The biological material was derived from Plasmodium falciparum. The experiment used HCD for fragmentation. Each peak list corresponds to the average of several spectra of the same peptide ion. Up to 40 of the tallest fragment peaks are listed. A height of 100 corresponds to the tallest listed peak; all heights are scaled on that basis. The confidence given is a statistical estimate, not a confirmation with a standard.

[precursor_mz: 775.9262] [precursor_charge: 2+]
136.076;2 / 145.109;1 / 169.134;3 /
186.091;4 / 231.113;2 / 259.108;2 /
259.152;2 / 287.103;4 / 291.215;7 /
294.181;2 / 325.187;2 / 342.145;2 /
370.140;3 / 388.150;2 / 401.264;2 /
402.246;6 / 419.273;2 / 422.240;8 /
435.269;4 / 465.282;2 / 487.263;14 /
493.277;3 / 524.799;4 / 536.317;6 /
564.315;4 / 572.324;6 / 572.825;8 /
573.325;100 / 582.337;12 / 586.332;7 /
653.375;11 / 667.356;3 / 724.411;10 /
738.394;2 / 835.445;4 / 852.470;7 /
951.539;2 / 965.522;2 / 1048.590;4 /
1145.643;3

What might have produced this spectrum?
#1 [iTRAQ4plex]-NIDVLNAMTGSK[iTRAQ4plex] (secure)

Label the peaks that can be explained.
m/z 291.215: y1
m/z 435.269: y3
m/z 536.317: y4
m/z 667.356: y5
m/z 738.394: y6
m/z 965.522: y8
m/z 259.152: b1
m/z 487.263: b3
m/z 586.332: b4
m/z 145.109: intact tag

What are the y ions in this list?
y1, y3, y4, y5, y6 and y8.